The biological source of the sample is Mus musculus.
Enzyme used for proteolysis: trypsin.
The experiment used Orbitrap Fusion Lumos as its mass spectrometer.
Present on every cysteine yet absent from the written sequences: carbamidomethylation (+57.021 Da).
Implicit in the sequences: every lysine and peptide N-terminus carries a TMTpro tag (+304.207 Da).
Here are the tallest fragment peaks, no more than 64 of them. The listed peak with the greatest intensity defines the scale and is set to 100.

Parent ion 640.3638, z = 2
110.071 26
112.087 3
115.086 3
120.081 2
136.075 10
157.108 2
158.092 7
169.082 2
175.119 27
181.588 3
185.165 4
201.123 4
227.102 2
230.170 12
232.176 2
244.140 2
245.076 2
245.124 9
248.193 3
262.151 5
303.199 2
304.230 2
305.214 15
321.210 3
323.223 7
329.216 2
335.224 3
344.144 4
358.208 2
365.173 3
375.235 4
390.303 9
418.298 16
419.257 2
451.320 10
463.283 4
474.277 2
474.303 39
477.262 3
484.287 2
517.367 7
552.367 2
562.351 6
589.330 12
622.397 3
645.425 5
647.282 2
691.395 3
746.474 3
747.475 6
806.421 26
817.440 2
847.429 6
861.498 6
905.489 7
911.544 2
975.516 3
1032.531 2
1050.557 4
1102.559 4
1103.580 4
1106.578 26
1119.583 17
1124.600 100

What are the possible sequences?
{"GTVEDVISR": "99%"}

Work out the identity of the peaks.
175.119 y1; 262.151 y2; 375.235 y3; 474.303 y4; 589.330 y5; 817.440 y7; 463.283 b2; 562.351 b3; 691.395 b4; 806.421 b5; 905.489 b6; 157.108 y1-H2O; 158.092 y1-NH3; 244.140 y2-H2O; 245.124 y2-NH3; 358.208 y3-NH3; 344.144 int. VED; 112.087 imm R-NH3; 305.214 tag ion